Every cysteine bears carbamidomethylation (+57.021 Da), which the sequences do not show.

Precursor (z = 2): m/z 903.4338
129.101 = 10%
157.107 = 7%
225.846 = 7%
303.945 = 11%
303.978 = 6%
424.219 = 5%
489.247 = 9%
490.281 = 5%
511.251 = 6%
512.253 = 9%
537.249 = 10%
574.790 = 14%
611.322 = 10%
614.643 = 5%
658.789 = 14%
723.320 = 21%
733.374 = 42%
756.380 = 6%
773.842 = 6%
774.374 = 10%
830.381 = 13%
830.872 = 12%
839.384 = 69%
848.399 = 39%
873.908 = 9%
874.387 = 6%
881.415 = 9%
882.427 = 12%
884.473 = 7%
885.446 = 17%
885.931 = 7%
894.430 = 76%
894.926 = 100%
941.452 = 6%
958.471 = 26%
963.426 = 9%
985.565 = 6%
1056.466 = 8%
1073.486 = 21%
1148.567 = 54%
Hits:
1. RGETSGRVDDNEETIK: 0.90
Formula: C71H120N24O31; Calculated monoisotopic mass: 1804.8551 Da; Error: -1.2 ppm; Matched intensity: 57%; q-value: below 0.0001; Observed mass: 1804.853 Da; Residues the ladder does not order: R1-V8, N11-E12
Annotation:
129.101 = 10% "y1-H2O+"
157.107 = 7% "unknown"
225.846 = 7% "unknown"
303.945 = 11% "unknown"
303.978 = 6% "unknown"
424.219 = 5% "unknown"
489.247 = 9% "unknown"
490.281 = 5% "y4+"
511.251 = 6% "unknown"
512.253 = 9% "unknown"
537.249 = 10% "b10++"
574.790 = 14% "unknown"
611.322 = 10% "unknown"
614.643 = 5% "unknown"
658.789 = 14% "b12++"
723.320 = 21% "b13++"
733.374 = 42% "y6+"
756.380 = 6% "unknown"
773.842 = 6% "b14++"
774.374 = 10% "unknown"
830.381 = 13% "b15++"
830.872 = 12% "unknown"
839.384 = 69% "unknown"
848.399 = 39% "y7+"
873.908 = 9% "unknown"
874.387 = 6% "unknown"
881.415 = 9% "unknown"
882.427 = 12% "unknown"
884.473 = 7% "unknown"
885.446 = 17% "unknown"
885.931 = 7% "unknown"
894.430 = 76% "precursor-H2O++"
894.926 = 100% "precursor-NH3++"
941.452 = 6% "b9-NH3+"
958.471 = 26% "b9+"
963.426 = 9% "y8+"
985.565 = 6% "unknown"
1056.466 = 8% "b10-NH3+"
1073.486 = 21% "b10+"
1148.567 = 54% "unknown"

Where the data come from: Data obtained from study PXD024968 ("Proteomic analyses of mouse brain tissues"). The specimen is from Mus musculus. Enzymatic digestion was performed using trypsin. Instrument used: Q Exactive HF. Fragmentation used: HCD.